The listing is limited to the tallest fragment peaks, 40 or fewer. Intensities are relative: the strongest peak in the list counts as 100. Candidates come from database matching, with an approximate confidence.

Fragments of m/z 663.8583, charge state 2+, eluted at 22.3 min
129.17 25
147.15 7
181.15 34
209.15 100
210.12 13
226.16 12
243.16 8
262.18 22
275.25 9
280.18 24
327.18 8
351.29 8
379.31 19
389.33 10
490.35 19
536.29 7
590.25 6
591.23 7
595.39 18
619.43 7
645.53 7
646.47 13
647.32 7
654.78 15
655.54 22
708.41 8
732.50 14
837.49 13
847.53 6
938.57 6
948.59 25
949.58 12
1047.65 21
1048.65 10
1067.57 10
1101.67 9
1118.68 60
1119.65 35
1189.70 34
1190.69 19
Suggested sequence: HAAVTDLETNKK
P(correct): 99%
Next best: none found
Modifications: none | Molecular formula: C56H95N17O20 | Theoretical neutral mass: 1325.6939 Da | Error: +6.1 ppm | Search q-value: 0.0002 | Protein match: 2-oxoglutarate dehydrogenase subunit, putative (Tb11.47.0004, Q387A7) | Organism: Trypanosoma brucei | Neutral mass: 1325.702 Da
Labelled peaks: y1-H2O 129.17; y1 147.15; a2 181.15; b2 209.15; b3-H2O 262.18; y2 275.25; b3 280.18; a4 351.29; b4 379.31; y3 389.33; y4 490.35; b6 595.39; y5 619.43; p-H2O++ 654.78; b7 708.41; y6 732.50; b8 837.49; y7 847.53; b9 938.57; y8 948.59; y8 isotope 949.58; y9 1047.65; y9 isotope 1048.65; y10-NH3 1101.67; y10 1118.68; y10 isotope 1119.65; y11 1189.70; y11 isotope 1190.69

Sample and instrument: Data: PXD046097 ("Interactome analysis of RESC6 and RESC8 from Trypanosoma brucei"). Origin (species): Trypanosoma brucei. The sample: strain: procyclic form 29-13; material: mitochondrial extract; extract: streptavidin pulldown of biotinylated proteins; genotype: RESC6-TurboID, RESC14 RNAi. enzyme=trypsin. For these measurements the instrument was Orbitrap Fusion Lumos and fragmentation was done by HCD. Fragment tolerance: 0.5 m/z.